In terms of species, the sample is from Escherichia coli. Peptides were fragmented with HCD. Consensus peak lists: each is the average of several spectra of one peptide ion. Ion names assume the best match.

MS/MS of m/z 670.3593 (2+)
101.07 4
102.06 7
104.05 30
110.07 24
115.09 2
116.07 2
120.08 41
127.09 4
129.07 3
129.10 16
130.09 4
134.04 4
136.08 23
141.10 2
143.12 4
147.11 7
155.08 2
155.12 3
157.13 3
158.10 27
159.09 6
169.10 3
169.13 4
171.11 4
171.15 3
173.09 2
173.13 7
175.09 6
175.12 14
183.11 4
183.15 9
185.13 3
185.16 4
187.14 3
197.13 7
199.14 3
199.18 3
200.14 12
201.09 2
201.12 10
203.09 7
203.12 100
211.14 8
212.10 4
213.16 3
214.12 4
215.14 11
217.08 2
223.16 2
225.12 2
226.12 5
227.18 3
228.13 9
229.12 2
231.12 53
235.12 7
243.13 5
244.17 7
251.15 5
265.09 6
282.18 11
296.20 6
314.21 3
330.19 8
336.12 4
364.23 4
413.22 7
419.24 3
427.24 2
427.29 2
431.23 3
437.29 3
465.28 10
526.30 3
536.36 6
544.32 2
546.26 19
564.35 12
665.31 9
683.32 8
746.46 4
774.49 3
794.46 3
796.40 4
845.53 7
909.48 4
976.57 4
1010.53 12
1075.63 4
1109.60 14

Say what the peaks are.
y1 +D (134.04), y2 +M (265.09), y3 +A (336.12), y5 +PI (546.26), y6 +H (683.32), y7 +I (796.40), y8 +L (909.48), y9 +T (1010.53), y10 +V (1109.60), b2 +MV (231.12), b3 +V (330.19), b4 +T (431.23), b5 +L (544.32), b7 +IH (794.46), b10 +PIA (1075.63), y6-H2O (665.31), b4-H2O (413.22), b5-H2O (526.30), a2 (203.12), internal IA-CO (157.13), internal VV-CO (171.15), internal VT-CO (173.13), internal AM-CO (175.09), internal VT-H2O (183.11), internal PI-CO (183.15), internal IA (185.13), internal TL-CO (187.14), internal TL-H2O (197.13), internal VV (199.14), internal LI-CO (199.18), internal VT (201.12), internal AM (203.09), internal PI (211.14), internal TL (215.14), internal IH-CO (223.16), internal LI (227.18), internal HP (235.12), internal IH (251.15), internal PIA (282.18), internal VTL-H2O (296.20), internal VTL (314.21), internal LIH (364.23), internal HPIA (419.24), internal VTLI (427.29), internal TLIH (465.28), immonium M (104.05), immonium H (110.07)

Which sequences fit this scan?
MVVTLIHPIAMD - 99%